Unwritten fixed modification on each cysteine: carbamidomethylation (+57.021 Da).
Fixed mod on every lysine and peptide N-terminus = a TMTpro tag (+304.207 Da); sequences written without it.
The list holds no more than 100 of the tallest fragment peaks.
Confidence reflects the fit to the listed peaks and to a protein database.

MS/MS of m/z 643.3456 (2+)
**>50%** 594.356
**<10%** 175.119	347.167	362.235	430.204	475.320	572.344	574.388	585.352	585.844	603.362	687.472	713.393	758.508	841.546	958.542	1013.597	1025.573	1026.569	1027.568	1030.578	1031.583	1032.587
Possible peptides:
#1 GIVIAT[Phospho]GDR, probability 99%
Mods: phosphorylation on T6 | Theoretical neutral mass: 1284.6764 Da | Precursor mass error: +0.2 ppm | Share of listed intensity explained: 72% | Organism: Homo sapiens | Order not fixed by the main ion series: G7-D8
Peak identities: y1 (175.119), y3 (347.167), b1 (362.235), y4-H3PO4 (430.204), b2 (475.320), b3 (574.388), p-H3PO4^2+ (594.356), b4 (687.472), y7-H3PO4 (713.393), b5 (758.508), b6-H3PO4 (841.546), b8-H3PO4 (1013.597)

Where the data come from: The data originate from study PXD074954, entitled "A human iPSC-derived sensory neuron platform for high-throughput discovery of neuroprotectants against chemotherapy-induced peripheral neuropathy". The sample analysed here came from Homo sapiens. The study builds a human iPSC-derived sensory neuron model of paclitaxel-induced axon degeneration and screens kinase inhibitors for neuroprotection, identifying STE20 kinases (MAP4K4, MINK1, TNIK) as targets. This dataset holds the 24 high-pH reversed-phase fractions of one TMTpro 18plex phosphoproteome multiplex, in which the compared conditions are mixed within each run. Peptides were generated by digestion with trypsin. Mass spectrometer Orbitrap Ascend, fragmentation HCD.